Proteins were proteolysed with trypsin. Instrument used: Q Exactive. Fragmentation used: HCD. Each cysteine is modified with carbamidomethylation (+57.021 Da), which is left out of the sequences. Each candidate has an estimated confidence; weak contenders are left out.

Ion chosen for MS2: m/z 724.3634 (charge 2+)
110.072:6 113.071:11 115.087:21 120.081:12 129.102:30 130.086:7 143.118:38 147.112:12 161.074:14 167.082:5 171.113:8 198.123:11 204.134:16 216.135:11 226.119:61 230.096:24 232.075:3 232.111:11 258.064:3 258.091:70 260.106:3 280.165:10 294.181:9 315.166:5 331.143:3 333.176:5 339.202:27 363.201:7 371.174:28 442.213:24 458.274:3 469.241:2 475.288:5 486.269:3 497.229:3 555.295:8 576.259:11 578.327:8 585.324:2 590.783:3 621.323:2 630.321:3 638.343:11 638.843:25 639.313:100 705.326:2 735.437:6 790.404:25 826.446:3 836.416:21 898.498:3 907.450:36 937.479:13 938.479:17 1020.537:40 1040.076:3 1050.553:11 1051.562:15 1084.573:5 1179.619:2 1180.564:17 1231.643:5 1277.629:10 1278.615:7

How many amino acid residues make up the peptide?
13 residues long.

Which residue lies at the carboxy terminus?
Lysine (K).

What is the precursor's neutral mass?
Using (m/z − 1.00728) × 2, the mass is 1446.712 Da.

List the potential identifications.
GIPCLAIFNEEGK, 99%

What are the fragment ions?
y11++ 639.313 | y9 1020.537 | a2 143.118 | y8 907.450 | y1-H2O 129.102 | int. IPC 371.174 | int. PCLA 442.213 | y7 836.416 | y10 1180.564 | y2 204.134 | y1 147.112 | imm. F 120.081 | y5 576.259 | y11 1277.629 | b2 171.113 | int. PCLAI 555.295 | y1-NH3 130.086 | y3-H2O 315.166 | y3 333.176 | y10++ 590.783 | y6-H2O 705.326

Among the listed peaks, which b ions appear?
b2.

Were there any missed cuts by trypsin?
The peptide contains none.

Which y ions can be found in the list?
y1, y2, y3, y5, y7, y8, y9, y10 and y11.